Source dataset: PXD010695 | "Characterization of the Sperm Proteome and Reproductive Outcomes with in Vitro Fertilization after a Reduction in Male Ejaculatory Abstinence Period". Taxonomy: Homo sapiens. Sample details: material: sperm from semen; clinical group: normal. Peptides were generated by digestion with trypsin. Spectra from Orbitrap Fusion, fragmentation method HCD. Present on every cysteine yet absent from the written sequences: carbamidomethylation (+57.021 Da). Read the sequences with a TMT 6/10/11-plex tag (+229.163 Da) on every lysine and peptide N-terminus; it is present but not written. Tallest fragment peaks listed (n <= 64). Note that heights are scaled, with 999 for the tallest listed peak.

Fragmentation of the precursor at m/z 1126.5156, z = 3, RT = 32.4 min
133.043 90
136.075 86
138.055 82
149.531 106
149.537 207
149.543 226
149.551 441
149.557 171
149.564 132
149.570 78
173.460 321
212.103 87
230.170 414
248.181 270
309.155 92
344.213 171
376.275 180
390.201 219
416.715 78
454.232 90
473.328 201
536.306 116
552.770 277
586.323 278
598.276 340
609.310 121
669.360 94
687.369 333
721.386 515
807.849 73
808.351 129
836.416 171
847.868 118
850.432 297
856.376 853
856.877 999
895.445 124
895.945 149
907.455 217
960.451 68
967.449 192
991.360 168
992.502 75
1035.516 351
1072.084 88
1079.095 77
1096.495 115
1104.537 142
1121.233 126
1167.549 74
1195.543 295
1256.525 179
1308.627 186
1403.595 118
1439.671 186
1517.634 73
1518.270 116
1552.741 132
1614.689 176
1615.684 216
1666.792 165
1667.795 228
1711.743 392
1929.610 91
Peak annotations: y1 at 376.275 | y2 at 536.306 | y4 at 721.386 | y5 at 836.416 | y6 at 967.449 | y7 at 1096.495 | y8 at 1256.525 | y9 at 1403.595 | y10 at 1517.634 | y11 at 1614.689 | y11^2 at 807.849 | y12 at 1711.743 | y12^2 at 856.376 | b1 at 390.201 | b3 at 586.323 | b4 at 687.369 | b5 at 850.432 | b6 at 907.455 | b7 at 1035.516 | b8 at 1195.543 | b9 at 1308.627 | b10 at 1439.671 | b11 at 1552.741 | b12 at 1666.792 | y12-NH3^2 at 847.868 | b4-H2O at 669.360 | a8 at 1167.549 | int. NP at 212.103 | int. NPP at 309.155 | immonium C(cam) at 133.043 | immonium Y at 136.075 | intact tag at 230.170 | y11^2 isotope at 808.351 | y12^2 isotope at 856.877 | y11 isotope at 1615.684 | b12 isotope at 1667.795
First choice: CPVTYGQCLMLNPPNFCEMDGQCK 99%
PTMs: only the fixed ones
Molecular formula: C137[13C]8H227N35[15N]2O43S6
Precursor mass error: +0.1 ppm
Backbone bonds with an ion: 21 of 23
Protein match: Antileukoproteinase (SLPI, P03973)